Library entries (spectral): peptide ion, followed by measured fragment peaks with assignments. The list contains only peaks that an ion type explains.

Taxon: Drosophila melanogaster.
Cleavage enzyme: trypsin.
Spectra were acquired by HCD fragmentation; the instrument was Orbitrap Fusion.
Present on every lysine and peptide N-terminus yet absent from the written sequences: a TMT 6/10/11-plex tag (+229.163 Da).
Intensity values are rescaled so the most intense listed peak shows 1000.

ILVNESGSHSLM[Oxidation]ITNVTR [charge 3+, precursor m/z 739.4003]
mz:158.0921 ab:48 <y1-NH3>
mz:175.1186 ab:252 <y1>
mz:197.1029 ab:81 <internal SH-CO>
mz:207.0871 ab:55 <internal SH-H2O>
mz:216.0973 ab:49 <internal TN>
mz:225.0977 ab:158 <internal SH>
mz:230.1696 ab:491 <cleaved tag>
mz:244.0922 ab:62 <internal NE>
mz:259.1393 ab:100 <y2-NH3>
mz:276.1658 ab:68 <y2>
mz:315.2584 ab:177 <a1>
mz:343.2532 ab:350 <b1>
mz:456.3371 ab:447 <b2>
mz:489.2766 ab:143 <y4>
mz:527.4105 ab:51 <a3>
mz:555.4052 ab:468 <b3>
mz:574.8152 ab:144 <b9-H2O++>
mz:583.8205 ab:212 <b9++>
mz:590.3242 ab:292 <y5>
mz:618.3311 ab:292 <b10-H2O++>
mz:627.3364 ab:294 <b10++>
mz:669.4482 ab:390 <b4>
mz:674.8729 ab:116 <b11-H2O++>
mz:683.8784 ab:78 <b11++>
mz:703.4082 ab:326 <y6>
mz:718.0670 ab:132 <precursor-CH4SO+++>
mz:757.3958 ab:94 <b12++>
mz:770.4957 ab:103 <a5>
mz:786.4450 ab:659 <y7-CH4SO>
mz:798.4903 ab:355 <b5>
mz:850.4449 ab:106 <y7>
mz:885.5226 ab:183 <b6>
mz:899.5290 ab:560 <y8-CH4SO>
mz:924.5322 ab:50 <b7-H2O>
mz:942.5433 ab:347 <b7>
mz:963.5271 ab:105 <y8>
mz:986.5604 ab:1000 <y9-CH4SO>
mz:1001.5804 ab:235 <a8>
mz:1011.5651 ab:273 <b8-H2O>
mz:1029.5753 ab:643 <b8>
mz:1050.5583 ab:179 <y9>
mz:1123.6188 ab:136 <y10-CH4SO>
mz:1267.6726 ab:62 <y12-CH4SO>
mz:1354.7037 ab:55 <y13-CH4SO>
Certainty: near certain